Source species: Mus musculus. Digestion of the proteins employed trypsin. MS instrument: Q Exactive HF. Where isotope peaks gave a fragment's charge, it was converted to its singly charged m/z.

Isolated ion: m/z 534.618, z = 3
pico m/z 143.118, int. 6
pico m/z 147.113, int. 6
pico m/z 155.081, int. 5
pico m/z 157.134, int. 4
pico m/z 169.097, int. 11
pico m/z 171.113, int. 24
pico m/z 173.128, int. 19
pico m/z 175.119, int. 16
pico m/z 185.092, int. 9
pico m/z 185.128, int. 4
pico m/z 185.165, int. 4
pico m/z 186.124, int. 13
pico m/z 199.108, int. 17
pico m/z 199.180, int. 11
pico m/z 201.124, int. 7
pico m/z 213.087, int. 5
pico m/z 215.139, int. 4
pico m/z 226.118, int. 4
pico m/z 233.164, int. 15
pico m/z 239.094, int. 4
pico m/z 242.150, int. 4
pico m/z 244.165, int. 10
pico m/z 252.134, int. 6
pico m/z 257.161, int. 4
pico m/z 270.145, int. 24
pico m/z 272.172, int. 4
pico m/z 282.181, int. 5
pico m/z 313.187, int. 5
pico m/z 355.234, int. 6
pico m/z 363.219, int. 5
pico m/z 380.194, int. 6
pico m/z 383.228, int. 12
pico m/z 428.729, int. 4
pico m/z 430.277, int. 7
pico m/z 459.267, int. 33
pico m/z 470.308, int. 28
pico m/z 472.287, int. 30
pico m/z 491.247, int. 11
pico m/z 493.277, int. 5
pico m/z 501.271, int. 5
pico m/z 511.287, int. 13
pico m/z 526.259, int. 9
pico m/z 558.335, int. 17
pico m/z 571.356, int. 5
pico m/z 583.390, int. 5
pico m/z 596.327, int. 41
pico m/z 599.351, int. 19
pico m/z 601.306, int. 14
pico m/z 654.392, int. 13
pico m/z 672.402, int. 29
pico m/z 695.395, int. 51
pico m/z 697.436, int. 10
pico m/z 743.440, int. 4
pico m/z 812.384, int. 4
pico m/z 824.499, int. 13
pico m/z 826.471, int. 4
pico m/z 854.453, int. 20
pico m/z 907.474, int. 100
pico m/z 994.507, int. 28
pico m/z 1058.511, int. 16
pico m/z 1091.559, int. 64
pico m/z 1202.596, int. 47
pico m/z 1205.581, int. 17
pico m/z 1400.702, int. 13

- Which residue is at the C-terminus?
  It is arginine (R).

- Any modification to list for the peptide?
  None to report.

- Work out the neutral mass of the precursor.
  1600.832 Da, the result of (m/z minus 1.00728) times 3.

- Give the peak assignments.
  y1 at 175.119, y4 at 459.267, y5 at 596.327, y6 at 695.395, y8 at 907.474, y9 at 994.507, y10 at 1091.559, b2 at 199.108, b3 at 270.145, b4 at 383.228, b5 at 511.287, y11-NH3 at 1202.596, y11-H2O^2 at 601.306, b3-H2O at 252.134, b5-H2O at 493.277, a2 at 171.113, a3 at 242.150, a4 at 355.234, internal AL-CO at 157.134, internal PA at 169.097, internal PS at 185.092, internal AL at 185.128, internal PD at 213.087, internal QP at 226.118, internal PAL at 282.181, internal ALQ at 313.187

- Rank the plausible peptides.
  TPALQPSPDVHNGLR
Confidence in the match: 0.99

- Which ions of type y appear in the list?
  y1, y4, y5, y6, y8, y9 and y10.

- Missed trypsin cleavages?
  No.